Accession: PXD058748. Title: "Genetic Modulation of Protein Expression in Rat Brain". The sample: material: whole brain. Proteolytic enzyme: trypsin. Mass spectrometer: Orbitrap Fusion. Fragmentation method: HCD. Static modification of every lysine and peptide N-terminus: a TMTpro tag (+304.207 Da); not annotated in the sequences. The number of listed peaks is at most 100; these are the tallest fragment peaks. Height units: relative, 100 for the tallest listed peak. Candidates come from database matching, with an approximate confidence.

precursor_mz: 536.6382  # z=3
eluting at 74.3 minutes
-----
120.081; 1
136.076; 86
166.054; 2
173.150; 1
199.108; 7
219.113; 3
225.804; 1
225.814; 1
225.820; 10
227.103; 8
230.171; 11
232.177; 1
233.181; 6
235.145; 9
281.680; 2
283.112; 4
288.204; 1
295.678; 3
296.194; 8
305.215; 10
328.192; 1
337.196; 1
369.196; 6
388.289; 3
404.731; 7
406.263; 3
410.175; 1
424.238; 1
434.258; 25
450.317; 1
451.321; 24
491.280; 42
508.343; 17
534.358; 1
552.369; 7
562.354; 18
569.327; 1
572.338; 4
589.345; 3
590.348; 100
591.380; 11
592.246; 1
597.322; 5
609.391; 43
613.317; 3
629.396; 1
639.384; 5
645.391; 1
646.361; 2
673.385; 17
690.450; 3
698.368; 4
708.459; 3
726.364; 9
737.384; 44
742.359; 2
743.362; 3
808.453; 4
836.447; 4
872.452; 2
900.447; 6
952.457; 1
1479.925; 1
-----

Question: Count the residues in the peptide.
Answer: 9 residues long.

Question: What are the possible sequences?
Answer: EGVM[+15.9949]YVGTK, 0.99

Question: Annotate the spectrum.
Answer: 136.076 (Y immonium), 296.194 (y3-H2O^2), 305.215 (intact tag), 406.263 (a1), 410.175 (internal-VM[+15.9949]Y), 434.258 (b1), 451.321 (y1), 491.280 (b2), 534.358 (y2-H2O), 552.369 (y2), 562.354 (a3), 572.338 (b3-H2O), 590.348 (b3), 591.380 (y3-H2O), 609.391 (y3), 673.385 (b4-CH4SO), 690.450 (y4-H2O), 708.459 (y4), 737.384 (b4), 836.447 (b5-CH4SO), 872.452 (a5), 900.447 (b5)

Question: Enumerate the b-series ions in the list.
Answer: b1, b2, b3, b4 and b5.